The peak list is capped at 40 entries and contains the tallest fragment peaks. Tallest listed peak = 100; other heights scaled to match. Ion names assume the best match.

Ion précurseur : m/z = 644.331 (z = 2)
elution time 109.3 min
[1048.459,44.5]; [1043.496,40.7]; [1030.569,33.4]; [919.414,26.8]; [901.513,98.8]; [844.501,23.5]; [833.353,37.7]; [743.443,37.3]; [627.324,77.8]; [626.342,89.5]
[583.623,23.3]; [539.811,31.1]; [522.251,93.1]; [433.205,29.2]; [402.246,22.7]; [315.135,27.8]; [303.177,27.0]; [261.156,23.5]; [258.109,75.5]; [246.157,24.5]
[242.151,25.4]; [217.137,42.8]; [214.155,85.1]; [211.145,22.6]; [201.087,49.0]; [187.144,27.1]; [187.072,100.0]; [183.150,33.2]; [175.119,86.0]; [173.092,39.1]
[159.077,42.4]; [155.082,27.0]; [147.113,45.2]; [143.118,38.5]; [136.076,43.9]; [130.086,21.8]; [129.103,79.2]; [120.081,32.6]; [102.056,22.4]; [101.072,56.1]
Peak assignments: {"y1 +R": 175.119, "y2 +Q": 303.177, "y3 +V": 402.246, "y6 +VEL": 743.443, "y8 +GT": 901.513, "b2 +DA": 187.072, "b3 +A": 258.109, "a2": 159.077, "immonium Q": 101.072, "immonium E": 102.056}
Leading candidate: DAAEGTVELVQR [99%]
Mods: none | Elemental formula: C53H90N16O21 | Calculated monoisotopic mass: 1286.6466 Da | Cleavages seen: 7 of 11 | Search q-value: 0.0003 | Measured neutral mass: 1286.647 Da | Order not fixed by the main ion series: D1-A2, G5-T6, V7-L9

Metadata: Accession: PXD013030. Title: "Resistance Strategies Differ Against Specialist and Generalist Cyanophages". The digestion used trypsin. Spectra were recorded on Q Exactive using HCD fragmentation.